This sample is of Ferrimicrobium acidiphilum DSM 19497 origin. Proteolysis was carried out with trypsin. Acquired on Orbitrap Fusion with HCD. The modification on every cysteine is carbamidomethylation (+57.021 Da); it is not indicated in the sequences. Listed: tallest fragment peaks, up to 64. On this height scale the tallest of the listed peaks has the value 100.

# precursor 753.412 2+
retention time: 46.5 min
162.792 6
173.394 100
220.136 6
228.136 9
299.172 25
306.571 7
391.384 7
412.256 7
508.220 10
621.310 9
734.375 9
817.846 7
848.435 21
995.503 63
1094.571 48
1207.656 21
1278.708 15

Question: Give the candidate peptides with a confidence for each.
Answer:
  LNALVFNLLDMSR	very high

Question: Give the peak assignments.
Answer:
| m/z | ion |
|---|---|
| 995.50 | y8 |
| 1094.57 | y9 |
| 299.17 | b3 |
| 848.44 | y7 |
| 1207.66 | y10 |
| 1278.71 | y11 |
| 508.22 | y4 |
| 228.14 | b2 |
| 621.31 | y5 |
| 412.26 | b4 |

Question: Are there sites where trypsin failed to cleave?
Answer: None present.

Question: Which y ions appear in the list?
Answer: y4, y5, y7, y8, y9, y10 and y11.